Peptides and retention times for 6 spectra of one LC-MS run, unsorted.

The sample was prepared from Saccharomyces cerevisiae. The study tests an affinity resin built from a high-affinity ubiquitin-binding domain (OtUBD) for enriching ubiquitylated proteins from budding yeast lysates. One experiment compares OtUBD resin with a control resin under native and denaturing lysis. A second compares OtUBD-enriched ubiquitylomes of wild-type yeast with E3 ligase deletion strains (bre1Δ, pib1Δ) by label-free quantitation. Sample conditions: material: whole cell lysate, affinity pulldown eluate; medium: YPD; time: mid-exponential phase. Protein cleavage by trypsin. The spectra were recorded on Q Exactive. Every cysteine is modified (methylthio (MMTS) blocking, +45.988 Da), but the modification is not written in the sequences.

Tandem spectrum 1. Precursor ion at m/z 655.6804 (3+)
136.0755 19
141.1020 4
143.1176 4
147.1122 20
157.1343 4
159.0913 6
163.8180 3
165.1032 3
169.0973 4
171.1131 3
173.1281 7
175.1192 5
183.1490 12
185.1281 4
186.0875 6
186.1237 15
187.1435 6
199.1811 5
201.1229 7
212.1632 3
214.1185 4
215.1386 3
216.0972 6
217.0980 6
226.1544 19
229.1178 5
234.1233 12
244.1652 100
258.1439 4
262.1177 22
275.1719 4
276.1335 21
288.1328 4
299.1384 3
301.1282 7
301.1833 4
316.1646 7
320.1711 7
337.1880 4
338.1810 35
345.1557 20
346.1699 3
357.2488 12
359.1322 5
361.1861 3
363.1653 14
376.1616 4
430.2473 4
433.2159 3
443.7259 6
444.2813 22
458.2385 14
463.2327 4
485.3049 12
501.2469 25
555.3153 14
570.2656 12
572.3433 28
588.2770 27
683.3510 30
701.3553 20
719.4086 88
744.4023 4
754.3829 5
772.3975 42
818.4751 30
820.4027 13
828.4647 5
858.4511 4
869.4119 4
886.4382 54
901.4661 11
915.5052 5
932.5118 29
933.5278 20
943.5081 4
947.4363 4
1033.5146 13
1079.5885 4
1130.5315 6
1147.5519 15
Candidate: SIHYSLANFNVFQSLPK
Probability: 0.99
Alternative assignments: none
Matched peaks: 147.1122: y1; 244.1652: y2; 357.2488: y3; 444.2813: y4; 572.3433: y5; 719.4086: y6; 818.4751: y7; 932.5118: y8; 1079.5885: y9; 201.1229: b2; 338.1810: b3; 501.2469: b4; 588.2770: b5; 701.3553: b6; 772.3975: b7; 886.4382: b8; 443.7259: b8++; 1033.5146: b9; 1147.5519: b10; 226.1544: y2-H2O; 555.3153: y5-NH3; 320.1711: b3-H2O; 570.2656: b5-H2O; 683.3510: b6-H2O; 754.3829: b7-H2O; 869.4119: b8-NH3; 1130.5315: b10-NH3; 173.1281: a2; 744.4023: a7; 858.4511: a8; 157.1343: internal LA-CO; 185.1281: internal LA; 186.0875: internal AN; 186.1237: internal NV-CO; 214.1185: internal NV; 216.0972: internal QS; 234.1233: internal NF-CO; 262.1177: internal NF; 276.1335: internal FQ; 301.1282: internal HY; 345.1557: internal FQS-H2O; 361.1861: internal FNV; 363.1653: internal FQS; 376.1616: internal NFN; 136.0755: immonium Y
tR = 153.6 min

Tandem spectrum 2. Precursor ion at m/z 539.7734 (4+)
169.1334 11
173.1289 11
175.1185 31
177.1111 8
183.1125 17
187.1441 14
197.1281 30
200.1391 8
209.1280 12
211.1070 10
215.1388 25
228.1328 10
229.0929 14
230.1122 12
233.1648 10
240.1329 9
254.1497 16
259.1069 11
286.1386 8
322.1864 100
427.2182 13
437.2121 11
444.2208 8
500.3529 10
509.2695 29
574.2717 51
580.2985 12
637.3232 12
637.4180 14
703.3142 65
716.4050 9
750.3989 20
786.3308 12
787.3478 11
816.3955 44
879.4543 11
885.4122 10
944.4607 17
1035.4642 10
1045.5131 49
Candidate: INNENKDAVLTQIEHDFR
Probability: 0.99
Alternative assignments: none
Matched peaks: 175.1185: y1; 322.1864: y2; 437.2121: y3; 574.2717: y4; 703.3142: y5; 816.3955: y6; 944.4607: y7; 1045.5131: y8; 228.1328: b2; 211.1070: b2-NH3; 200.1391: a2; 187.1441: internal LT-CO; 197.1281: internal LT-H2O; 215.1388: internal LT; 229.0929: internal NN; 230.1122: internal TQ; 286.1386: internal DAV
tR = 120.3 min

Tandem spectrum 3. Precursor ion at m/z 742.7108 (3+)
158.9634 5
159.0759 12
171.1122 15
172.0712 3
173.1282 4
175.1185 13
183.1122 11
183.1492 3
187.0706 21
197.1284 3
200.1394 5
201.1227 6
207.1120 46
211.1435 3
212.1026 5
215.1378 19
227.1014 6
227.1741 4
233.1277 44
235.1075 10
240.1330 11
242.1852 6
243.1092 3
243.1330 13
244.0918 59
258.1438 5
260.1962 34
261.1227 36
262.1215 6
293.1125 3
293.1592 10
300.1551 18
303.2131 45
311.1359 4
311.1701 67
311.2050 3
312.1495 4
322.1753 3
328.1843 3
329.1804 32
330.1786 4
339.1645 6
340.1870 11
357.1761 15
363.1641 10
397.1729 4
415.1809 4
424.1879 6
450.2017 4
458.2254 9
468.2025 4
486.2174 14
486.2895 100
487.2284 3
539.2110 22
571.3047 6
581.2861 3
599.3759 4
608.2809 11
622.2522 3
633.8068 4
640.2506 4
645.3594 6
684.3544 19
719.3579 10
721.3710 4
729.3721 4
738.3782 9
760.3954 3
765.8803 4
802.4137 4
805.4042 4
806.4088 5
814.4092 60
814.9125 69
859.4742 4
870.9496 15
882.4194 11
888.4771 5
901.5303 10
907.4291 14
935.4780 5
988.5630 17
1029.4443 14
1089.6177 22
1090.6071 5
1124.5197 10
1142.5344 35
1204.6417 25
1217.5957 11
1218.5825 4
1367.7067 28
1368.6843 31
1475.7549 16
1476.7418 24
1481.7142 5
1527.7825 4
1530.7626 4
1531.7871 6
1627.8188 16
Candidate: ADGIELPYYDTSSSKIPELK
Probability: 0.99
Alternative assignments: none
Matched peaks: 260.1962: y2; 486.2895: y4; 599.3759: y5; 901.5303: y8; 988.5630: y9; 1089.6177: y10; 1204.6417: y11; 1367.7067: y12; 684.3544: y12++; 1530.7626: y13; 765.8803: y13++; 1627.8188: y14; 814.4092: y14++; 870.9496: y15++; 935.4780: y16++; 187.0706: b2; 244.0918: b3; 357.1761: b4; 486.2174: b5; 242.1852: y2-H2O; 805.4042: y14-H2O++; 339.1645: b4-H2O; 468.2025: b5-H2O; 581.2861: b6-H2O; 159.0759: a2; 329.1804: a4; 458.2254: a5; 300.1551: internal GIE; 322.1753: internal ELP-H2O; 340.1870: internal ELP; 415.1809: internal DGIE; 424.1879: internal PYY; 539.2110: internal PYYD; 814.9125: y14++ M+1
tR = 127.5 min

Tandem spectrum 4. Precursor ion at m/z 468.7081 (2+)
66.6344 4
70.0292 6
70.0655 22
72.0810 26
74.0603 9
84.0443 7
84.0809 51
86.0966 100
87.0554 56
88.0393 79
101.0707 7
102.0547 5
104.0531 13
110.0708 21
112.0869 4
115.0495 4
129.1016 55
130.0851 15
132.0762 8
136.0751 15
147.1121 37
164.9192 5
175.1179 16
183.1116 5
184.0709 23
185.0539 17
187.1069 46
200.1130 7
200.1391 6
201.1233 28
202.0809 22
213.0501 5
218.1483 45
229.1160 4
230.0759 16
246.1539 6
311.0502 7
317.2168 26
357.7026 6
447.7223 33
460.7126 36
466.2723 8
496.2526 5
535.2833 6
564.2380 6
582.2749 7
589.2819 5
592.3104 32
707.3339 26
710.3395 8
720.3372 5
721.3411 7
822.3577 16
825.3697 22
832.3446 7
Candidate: NDDGSMVAK
Probability: 0.99
Alternative assignments: none
Matched peaks: 147.1121: y1; 218.1483: y2; 317.2168: y3; 535.2833: y5; 592.3104: y6; 707.3339: y7; 822.3577: y8; 230.0759: b2; 129.1016: y1-H2O; 130.0851: y1-NH3; 200.1391: y2-H2O; 201.1233: y2-NH3; 213.0501: b2-NH3; 87.0554: a1; 202.0809: a2; 72.0810: immonium V; 84.0809: immonium K-NH3; 88.0393: immonium D; 104.0531: immonium M
tR = 26.5 min

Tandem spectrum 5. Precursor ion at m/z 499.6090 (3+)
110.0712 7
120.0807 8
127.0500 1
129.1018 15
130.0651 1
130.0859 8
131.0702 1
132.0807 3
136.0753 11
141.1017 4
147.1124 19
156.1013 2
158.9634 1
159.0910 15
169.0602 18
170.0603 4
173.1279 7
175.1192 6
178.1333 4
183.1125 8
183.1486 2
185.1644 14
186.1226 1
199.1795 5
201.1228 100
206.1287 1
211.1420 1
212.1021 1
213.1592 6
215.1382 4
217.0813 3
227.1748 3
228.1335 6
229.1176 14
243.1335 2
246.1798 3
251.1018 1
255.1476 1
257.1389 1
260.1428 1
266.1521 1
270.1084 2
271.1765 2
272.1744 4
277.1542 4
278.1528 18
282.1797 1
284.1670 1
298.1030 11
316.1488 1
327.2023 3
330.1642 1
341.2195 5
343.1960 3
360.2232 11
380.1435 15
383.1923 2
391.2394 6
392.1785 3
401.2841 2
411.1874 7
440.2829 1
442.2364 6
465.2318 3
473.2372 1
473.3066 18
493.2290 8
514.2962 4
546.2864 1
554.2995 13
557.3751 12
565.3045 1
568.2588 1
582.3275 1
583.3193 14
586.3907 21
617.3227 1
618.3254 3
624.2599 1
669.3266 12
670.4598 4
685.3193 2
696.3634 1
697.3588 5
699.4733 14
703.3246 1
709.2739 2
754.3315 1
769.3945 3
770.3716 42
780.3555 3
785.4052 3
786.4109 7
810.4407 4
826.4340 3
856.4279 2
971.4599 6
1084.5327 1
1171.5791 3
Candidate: IVISIDSWPTTHK
Probability: 0.99
Alternative assignments: none
Matched peaks: 147.1124: y1; 284.1670: y2; 583.3193: y5; 769.3945: y6; 856.4279: y7; 971.4599: y8; 1084.5327: y9; 1171.5791: y10; 213.1592: b2; 129.1018: y1-H2O; 130.0859: y1-NH3; 565.3045: y5-H2O; 185.1644: a2; 110.0712: immonium H; 159.0910: immonium W
tR = 115.8 min

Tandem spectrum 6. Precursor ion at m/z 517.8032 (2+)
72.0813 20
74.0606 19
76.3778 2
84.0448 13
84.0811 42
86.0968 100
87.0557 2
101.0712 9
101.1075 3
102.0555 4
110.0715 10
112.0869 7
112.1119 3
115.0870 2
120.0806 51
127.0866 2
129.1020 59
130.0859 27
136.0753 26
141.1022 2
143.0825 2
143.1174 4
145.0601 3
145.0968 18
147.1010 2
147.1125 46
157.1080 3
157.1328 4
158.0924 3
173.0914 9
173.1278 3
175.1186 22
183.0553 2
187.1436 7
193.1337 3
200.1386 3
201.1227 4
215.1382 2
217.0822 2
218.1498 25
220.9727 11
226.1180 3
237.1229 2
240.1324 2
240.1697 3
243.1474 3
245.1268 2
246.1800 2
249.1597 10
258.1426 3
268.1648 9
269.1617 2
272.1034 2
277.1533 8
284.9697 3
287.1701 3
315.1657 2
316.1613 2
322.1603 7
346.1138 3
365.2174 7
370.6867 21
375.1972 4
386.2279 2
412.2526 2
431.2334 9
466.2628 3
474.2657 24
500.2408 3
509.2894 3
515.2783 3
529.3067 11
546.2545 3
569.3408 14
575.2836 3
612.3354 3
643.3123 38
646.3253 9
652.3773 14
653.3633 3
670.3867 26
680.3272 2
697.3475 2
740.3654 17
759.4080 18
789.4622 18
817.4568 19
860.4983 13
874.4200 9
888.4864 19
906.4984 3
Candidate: RVIAETFAK
Probability: 0.98
Alternative assignments: none
Matched peaks: 147.1125: y1; 218.1498: y2; 365.2174: y3; 466.2628: y4; 569.3408: b5; 670.3867: b6; 817.4568: b7; 888.4864: b8; 129.1020: y1-H2O; 130.0859: y1-NH3; 200.1386: y2-H2O; 201.1227: y2-NH3; 431.2334: y8-NH3++; 652.3773: b6-H2O; 653.3633: b6-NH3; 789.4622: a7; 860.4983: a8; 509.2894: p-NH3++; 72.0813: immonium V; 74.0606: immonium T; 84.0448: immonium E-H2O; 84.0811: immonium K-NH3; 86.0968: immonium L/I; 101.1075: immonium K; 102.0555: immonium E; 112.0869: immonium R-NH3; 120.0806: immonium F
tR = 54.1 min